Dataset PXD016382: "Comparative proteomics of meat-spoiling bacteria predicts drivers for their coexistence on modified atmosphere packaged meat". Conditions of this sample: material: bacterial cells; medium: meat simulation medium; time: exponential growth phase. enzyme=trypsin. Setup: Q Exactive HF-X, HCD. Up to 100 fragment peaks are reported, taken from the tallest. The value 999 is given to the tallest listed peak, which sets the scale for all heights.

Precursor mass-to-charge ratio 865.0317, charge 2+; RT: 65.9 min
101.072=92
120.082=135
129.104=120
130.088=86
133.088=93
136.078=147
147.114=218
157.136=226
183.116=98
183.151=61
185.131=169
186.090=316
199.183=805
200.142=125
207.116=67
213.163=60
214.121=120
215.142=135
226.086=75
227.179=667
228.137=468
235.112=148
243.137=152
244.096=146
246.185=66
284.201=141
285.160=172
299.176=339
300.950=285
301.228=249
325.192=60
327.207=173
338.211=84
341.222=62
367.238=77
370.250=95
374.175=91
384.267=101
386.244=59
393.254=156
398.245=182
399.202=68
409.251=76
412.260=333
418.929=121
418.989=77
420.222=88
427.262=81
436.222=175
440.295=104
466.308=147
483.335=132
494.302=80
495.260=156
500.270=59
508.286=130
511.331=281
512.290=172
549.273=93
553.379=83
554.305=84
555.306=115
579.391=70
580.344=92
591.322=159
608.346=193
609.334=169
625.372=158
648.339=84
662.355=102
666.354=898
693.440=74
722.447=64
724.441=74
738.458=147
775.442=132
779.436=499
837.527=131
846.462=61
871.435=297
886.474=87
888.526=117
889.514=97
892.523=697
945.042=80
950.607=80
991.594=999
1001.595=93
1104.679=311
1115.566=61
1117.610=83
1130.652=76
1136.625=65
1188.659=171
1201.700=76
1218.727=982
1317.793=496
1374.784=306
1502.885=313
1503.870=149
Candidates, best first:
* LLGQVNIVLLGTDFVK (confidence 99%)
Modifications: none; Monoisotopic mass: 1728.0186 Da; Precursor error: +17.5 ppm; Matched intensity: 65%; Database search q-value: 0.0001; Taxon: Carnobacterium divergens; Measured neutral mass: 1728.049 Da
What each peak is:
147.114: y1
246.185: y2
393.254: y3
508.286: y4
609.334: y5
666.354: y6
779.436: y7
892.523: y8
991.594: y9
1104.679: y10
1218.727: y11
1317.793: y12
1502.885: y14
227.179: b2
284.201: b3
412.260: b4
511.331: b5
625.372: b6
738.458: b7
837.527: b8
950.607: b9
129.104: y1-18
130.088: y1-17
591.322: y5-18
648.339: y6-18
1201.700: y11-17
494.302: b5-17
608.346: b6-17
199.183: a2
384.267: a4
483.335: a5
186.090: internal GQ
200.142: internal QV-28
213.163: internal IV
214.121: internal VN
228.137: internal QV
285.160: internal GQV
299.176: internal LGQ
327.207: internal VNI
398.245: internal LGQV
399.202: internal GQVN
440.295: internal NIVL
101.072: immonium Q
120.082: immonium F
Probably mixed in: ENLPFELILLEGSTR (2+, m/z 865.98): b2 244.096, y4 420.222, y5 549.273, y6 662.355, y7 775.442, y8 888.526, y10 1130.652, y12 1374.784